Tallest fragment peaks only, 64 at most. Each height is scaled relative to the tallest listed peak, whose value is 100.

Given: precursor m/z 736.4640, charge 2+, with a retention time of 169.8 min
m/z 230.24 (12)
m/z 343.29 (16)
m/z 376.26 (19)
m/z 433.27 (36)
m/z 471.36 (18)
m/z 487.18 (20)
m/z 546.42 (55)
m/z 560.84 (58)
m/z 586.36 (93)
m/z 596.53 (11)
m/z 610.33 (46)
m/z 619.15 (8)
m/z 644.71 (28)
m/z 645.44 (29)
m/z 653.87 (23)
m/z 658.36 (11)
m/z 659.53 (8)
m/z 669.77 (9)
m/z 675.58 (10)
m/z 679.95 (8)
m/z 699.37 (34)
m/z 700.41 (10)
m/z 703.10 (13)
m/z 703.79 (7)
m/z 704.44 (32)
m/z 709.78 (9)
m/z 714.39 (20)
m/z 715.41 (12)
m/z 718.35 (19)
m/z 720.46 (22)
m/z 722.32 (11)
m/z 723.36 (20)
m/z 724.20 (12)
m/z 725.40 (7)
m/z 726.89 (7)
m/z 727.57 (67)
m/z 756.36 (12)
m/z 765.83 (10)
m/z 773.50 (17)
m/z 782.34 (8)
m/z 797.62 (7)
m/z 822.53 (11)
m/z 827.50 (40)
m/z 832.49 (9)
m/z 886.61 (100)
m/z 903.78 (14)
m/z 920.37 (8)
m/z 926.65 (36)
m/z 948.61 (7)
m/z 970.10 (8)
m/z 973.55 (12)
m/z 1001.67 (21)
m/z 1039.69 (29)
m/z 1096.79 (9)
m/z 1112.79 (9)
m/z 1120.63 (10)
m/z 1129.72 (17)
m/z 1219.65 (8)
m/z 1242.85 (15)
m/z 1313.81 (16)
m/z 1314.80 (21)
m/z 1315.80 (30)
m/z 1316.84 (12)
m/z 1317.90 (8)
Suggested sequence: (tmt)-LQDLQVLGK(tmt), 0.99
Elemental formula: C61[13C]8H120N14[15N]2O18
Mass error: -2.8 ppm
Share of listed intensity explained: 49%
Bonds covered: 8 of 8
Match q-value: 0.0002
Organism: Rattus norvegicus
Neutral mass: 1470.913 Da
Peak assignments:
| m/z | ion |
|---|---|
| 343.29 | b1 |
| 376.26 | y1 |
| 433.27 | y2 |
| 471.36 | b2 |
| 546.42 | y3 |
| 586.36 | b3 |
| 645.44 | y4 |
| 699.37 | b4 |
| 700.41 | b4 isotope |
| 727.57 | parent-H2O^2+ |
| 773.50 | y5 |
| 827.50 | b5 |
| 886.61 | y6 |
| 926.65 | b6 |
| 1001.67 | y7 |
| 1039.69 | b7 |
| 1096.79 | b8 |
| 1129.72 | y8 |

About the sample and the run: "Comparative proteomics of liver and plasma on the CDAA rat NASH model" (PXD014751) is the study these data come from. This one is from Rattus norvegicus. Rats were fed a choline-deficient L-amino acid-defined (CDAA) diet with cholesterol to induce NASH or a choline-supplemented (CSAA) control diet, and liver and plasma were profiled by TMT proteomics at 12 weeks to find fibrosis-predictive plasma biomarkers. Healthy and diseased animals were distributed equally across TMT plexes, and the results were integrated with liver RNA-Seq and histology. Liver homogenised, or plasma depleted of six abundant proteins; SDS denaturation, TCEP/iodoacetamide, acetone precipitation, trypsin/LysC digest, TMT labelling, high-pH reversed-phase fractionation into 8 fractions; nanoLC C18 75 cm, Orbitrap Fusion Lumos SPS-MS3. The sample: strain: Han Wistar (RjHan:WI); time: 12 weeks on diet; diet: CDAA and CSAA animals mixed in one TMT plex. Proteins were cut into peptides with trypsin. Instrument used: Orbitrap Fusion Lumos. Fragmentation used: CID. Expect fragment mass errors of up to 0.5 m/z.